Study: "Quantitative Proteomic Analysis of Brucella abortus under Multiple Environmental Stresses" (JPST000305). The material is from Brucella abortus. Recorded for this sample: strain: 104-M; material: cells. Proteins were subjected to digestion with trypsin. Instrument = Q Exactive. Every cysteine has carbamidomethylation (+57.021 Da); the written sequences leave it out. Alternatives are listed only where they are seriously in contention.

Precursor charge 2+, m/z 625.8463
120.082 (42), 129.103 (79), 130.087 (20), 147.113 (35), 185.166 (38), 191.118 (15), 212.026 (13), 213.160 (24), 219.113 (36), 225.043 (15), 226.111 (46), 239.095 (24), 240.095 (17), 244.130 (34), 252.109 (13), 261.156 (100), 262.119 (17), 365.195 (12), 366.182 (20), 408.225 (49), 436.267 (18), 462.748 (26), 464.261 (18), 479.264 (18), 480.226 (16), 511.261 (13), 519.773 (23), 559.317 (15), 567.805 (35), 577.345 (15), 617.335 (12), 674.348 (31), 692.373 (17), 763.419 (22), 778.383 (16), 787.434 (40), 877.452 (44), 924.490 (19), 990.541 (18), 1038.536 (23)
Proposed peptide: VLNHLDANLNK (near certain)
Formula: C54H91N17O17
Protein: Peptidase, M20/M25/M40 family (BruAb1_0118, Q57FQ0)
Species: Brucella abortus
Stretches of unproven order: V1-L2
Annotation:
147.113 → y1
261.156 → y2
559.317 → y5
674.348 → y6
787.434 → y7
924.490 → y8
462.748 → y8++
1038.536 → y9
519.773 → y9++
213.160 → b2
464.261 → b4
577.345 → b5
692.373 → b6
763.419 → b7
877.452 → b8
990.541 → b9
129.103 → y1-H2O
130.087 → y1-NH3
244.130 → y2-NH3
511.261 → y9-NH3++
567.805 → y10-NH3++
185.166 → a2
436.267 → a4
617.335 → precursor-NH3++
252.109 → int. NH
365.195 → int. LNH